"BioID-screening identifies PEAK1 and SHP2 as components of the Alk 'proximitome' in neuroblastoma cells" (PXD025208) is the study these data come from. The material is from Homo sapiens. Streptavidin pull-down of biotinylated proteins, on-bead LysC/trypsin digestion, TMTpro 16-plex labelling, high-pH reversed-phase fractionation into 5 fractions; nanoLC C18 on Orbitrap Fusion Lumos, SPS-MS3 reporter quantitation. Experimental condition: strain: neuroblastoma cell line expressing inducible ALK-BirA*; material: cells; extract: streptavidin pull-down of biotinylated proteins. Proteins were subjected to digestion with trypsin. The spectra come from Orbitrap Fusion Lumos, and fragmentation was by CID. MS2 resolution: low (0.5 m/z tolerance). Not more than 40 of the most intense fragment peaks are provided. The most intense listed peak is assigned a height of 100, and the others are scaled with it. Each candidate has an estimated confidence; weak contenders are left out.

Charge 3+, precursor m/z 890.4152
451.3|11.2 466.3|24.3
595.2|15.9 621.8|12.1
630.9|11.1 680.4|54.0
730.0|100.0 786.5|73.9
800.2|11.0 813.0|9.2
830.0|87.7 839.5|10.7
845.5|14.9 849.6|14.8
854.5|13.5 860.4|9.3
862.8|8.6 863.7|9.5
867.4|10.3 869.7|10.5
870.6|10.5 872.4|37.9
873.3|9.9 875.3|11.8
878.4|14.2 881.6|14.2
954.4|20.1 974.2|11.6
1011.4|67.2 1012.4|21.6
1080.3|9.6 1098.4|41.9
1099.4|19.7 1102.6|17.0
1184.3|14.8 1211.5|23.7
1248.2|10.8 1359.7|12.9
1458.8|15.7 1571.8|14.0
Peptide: [TMTpro]-EVFSSCSSEVVLSGDDEEYQR, firm, 99%
PTMs: a TMTpro tag on the N-terminus
Monoisotopic mass: 2668.2135 Da
Intensity explained: 75%
Bonds covered: 11 of 20
Protein: Neuroblast differentiation-associated protein AHNAK (AHNAK, Q09666)
Position in protein: 103-123
Species: Homo sapiens
Observed mass: 2668.224 Da
Residues the ladder does not order: E1-S5, C6-E9, D15-E17
Assignments:
466.3: y3
595.2: y4
630.9: b9++
680.4: b3 or b10++
730.0: b11++
786.5: b12++
830.0: b13++
849.6: b14-H2O++
854.5: b5
954.4: y7
1011.4: y8
1012.4: y8 isotope
1080.3: y9-H2O
1098.4: y9
1099.4: y9 isotope
1102.6: b18++
1184.3: b19++
1211.5: y10
1248.2: b20++
1359.7: b10
1458.8: b11
1571.8: b12